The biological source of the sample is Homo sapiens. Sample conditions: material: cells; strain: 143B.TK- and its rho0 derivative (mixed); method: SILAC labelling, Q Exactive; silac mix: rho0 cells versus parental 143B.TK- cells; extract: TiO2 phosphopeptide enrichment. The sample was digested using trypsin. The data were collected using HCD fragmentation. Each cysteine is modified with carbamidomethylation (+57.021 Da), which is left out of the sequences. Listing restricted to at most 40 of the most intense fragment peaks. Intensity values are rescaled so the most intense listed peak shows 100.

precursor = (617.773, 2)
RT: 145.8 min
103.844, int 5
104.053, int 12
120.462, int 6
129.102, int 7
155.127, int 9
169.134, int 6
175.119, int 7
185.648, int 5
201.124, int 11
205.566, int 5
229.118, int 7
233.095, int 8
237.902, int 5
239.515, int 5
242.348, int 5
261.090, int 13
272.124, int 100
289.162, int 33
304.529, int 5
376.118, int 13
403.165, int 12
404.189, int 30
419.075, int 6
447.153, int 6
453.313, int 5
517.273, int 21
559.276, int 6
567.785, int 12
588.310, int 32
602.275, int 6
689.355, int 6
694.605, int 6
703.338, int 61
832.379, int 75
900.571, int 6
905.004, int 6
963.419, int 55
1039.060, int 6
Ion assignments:
- 175.119: y1 +R
- 289.162: y2 +N
- 404.189: y3 +D
- 517.273: y4 +I
- 588.310: y5 +A
- 703.338: y6 +D
- 832.379: y7 +E
- 963.419: y8 +M
- 272.124: b2 +(+43.01)-DI
- 403.165: b3 +M
- 201.124: ID-28 internal
- 229.118: ID internal
- 233.095: ME-28 internal
- 261.090: ME internal
- 376.118: MED internal
- 447.153: MEDA internal
- 104.053: M immonium
Possible peptides:
1) (+43.01)-DIMEDAIDNR, 99%
Modifications: carbamylation on the N-terminus
Chemical formula: C48H79N15O21S
Theoretical neutral mass: 1233.5296 Da
Bonds covered: 8 of 9
Order not shown by the fragments: D1-I2